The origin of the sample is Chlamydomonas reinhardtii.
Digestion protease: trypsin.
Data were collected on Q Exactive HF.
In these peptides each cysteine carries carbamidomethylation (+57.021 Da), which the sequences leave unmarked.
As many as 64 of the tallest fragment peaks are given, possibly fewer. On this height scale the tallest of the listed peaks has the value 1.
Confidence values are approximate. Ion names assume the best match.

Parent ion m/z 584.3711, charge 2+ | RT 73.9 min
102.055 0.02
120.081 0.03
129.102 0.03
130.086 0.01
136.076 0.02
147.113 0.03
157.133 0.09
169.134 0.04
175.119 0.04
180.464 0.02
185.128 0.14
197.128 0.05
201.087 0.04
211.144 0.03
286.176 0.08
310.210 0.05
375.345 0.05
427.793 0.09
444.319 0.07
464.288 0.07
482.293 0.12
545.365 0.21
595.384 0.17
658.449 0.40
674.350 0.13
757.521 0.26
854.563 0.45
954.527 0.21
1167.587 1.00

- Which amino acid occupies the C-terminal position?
  Lysine, K.

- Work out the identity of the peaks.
  147.113 (y1 +K) | 444.319 (y4 +ALL) | 545.365 (y5 +T) | 658.449 (y6 +L) | 757.521 (y7 +V) | 854.563 (y8 +P) | 427.793 (y8^2) | 185.128 (b2 +LA) | 129.102 (y1-H2O) | 130.086 (y1-NH3) | 157.133 (a2) | 286.176 (a3) | 169.134 (int. PV-CO) | 197.128 (int. PV) | 201.087 (int. AE) | 310.210 (int. PVL) | 482.293 (int. PVLTA) | 595.384 (int. PVLTAL) | 102.055 (immonium E)

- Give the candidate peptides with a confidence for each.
  LAEPVLTALLK, 99%